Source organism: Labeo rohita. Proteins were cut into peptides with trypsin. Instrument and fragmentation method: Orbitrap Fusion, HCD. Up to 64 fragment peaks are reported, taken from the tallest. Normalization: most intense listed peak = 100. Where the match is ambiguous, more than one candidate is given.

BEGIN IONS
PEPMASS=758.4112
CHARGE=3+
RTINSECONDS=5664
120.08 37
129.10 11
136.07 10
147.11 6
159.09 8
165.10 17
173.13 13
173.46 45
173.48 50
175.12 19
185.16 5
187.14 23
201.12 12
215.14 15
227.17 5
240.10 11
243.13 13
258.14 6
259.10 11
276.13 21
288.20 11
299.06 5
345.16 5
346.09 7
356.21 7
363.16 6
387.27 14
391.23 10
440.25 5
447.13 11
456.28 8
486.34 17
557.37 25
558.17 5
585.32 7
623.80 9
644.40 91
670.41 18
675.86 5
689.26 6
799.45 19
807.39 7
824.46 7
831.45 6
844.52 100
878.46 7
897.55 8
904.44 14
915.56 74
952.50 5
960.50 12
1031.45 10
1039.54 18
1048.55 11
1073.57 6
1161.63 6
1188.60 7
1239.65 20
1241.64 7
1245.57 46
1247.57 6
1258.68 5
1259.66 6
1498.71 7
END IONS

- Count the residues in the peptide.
  Number of residues: 21.

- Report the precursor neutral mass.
  From (m/z − 1.00728) × 3 we get 2272.212 Da.

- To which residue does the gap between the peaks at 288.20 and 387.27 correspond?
  Gap of 99.07 observed, consistent with residue mass 99.07 for valine (V).

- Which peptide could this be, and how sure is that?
  1) TIKDVIETDDDLASLSAVVLR (99%)

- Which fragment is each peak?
    844.52 y8
  644.40 y6
  915.56 y9
  1245.57 b11
  557.37 y5
  187.14 a2
  175.12 y1
  799.45 b7
  670.41 b6
  486.34 y4
  215.14 b2
  387.27 y3
  173.13 int SL-CO
  243.13 int IE
  201.12 int SL
  288.20 y2
  447.13 int TDDD
  897.55 y9-H2O
  456.28 int IKDV
  1498.71 b14-H2O
  346.09 int DDD
  258.14 int SAV
  1258.68 y12
  440.25 b4-H2O

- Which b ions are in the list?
  b2, b6, b7 and b11.

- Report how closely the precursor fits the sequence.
  Using the theoretical m/z of 758.4127, one obtains an error of -1.9 ppm.